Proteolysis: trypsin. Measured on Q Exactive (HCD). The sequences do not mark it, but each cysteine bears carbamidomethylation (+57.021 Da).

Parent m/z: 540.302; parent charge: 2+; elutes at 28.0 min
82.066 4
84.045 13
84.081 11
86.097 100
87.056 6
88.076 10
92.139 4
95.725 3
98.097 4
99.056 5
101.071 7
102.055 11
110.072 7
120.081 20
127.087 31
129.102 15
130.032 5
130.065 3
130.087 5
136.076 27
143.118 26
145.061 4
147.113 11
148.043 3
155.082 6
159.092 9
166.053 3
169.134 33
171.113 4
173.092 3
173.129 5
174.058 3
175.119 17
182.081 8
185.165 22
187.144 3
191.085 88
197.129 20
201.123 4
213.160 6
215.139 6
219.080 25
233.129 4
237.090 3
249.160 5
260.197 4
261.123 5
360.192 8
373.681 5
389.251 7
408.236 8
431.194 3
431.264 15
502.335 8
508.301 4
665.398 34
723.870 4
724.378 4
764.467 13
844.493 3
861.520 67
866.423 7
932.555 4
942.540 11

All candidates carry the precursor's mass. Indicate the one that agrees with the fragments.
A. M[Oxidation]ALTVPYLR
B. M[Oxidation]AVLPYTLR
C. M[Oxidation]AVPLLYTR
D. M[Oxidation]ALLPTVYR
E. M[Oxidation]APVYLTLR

Candidate E. Matched fragment ions of the b and y series: 5 for A, 6 for B, 6 for C, 5 for D and 9 for E.

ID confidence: high
Explained peaks: y1 = 175.12 | y3 = 389.25 | y4 = 502.34 | y5 = 665.40 | y6 = 764.47 | y7 = 861.52 | y7++ = 431.26 | y8 = 932.56 | b2 = 219.08 | y7-NH3 = 844.49 | b2-CH4SO = 155.08 | a2 = 191.09 | p-CH4SO++ = 508.30 | int(PV-CO) = 169.13 | int(LT-CO) = 187.14 | int(PV) = 197.13 | int(LT) = 215.14 | int(PVY) = 360.19 | imm. L/I = 86.10 | imm. Y = 136.08